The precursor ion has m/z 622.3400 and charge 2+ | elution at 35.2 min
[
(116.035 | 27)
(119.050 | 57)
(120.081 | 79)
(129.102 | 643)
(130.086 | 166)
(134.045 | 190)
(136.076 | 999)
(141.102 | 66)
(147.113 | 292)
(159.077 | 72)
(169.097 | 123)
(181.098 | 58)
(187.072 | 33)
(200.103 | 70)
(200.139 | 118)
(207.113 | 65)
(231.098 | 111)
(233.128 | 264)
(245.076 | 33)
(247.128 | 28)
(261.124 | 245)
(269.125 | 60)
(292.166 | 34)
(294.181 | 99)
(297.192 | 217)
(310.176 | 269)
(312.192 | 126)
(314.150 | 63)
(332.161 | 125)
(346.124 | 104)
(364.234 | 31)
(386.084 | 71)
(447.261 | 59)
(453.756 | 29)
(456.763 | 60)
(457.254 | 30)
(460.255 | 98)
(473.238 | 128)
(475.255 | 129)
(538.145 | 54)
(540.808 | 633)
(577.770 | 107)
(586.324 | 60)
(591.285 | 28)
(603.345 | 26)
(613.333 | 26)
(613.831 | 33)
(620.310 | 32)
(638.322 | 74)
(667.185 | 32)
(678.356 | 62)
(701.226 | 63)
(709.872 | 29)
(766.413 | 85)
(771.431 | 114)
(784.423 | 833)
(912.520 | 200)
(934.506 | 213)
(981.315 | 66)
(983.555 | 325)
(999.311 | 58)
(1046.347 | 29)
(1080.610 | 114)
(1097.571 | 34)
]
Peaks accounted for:
immonium Y	136.076
y6	784.423
y1-H2O	129.102
y9++	540.808
y8	983.555
y1	147.113
y2	310.176
a2	233.128
b2	261.124
internal-PAK	297.192
b8	934.506
y7	912.520
y1-NH3	130.086
internal-PTLY	475.255
y3	473.238
internal-PTL	312.192
b3	332.161
internal-PA	169.097
internal-AK	200.139
y9	1080.610
internal-PTL-H2O	294.181
b4	460.255
y6-H2O	766.413
internal-PTLYY	638.322
internal-PA-CO	141.102
b3-H2O	314.150
y4	586.324
y7++	456.763
b9	1097.571
y2-H2O	292.166
parent-NH3++	613.831
parent-H2O++	613.333
Proposed peptide: YPAKPTLYYK
Match confidence: 99%
Other contenders: none
PTMs: none
Chemical formula: C62H90N12O15
Monoisotopic mass: 1242.6649 Da
Mass error: +0.5 ppm
Cleavages seen: 8 of 9
Protein's organism: Homo sapiens

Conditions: Source species: Homo sapiens. For these spectra the fragmentation method was HCD.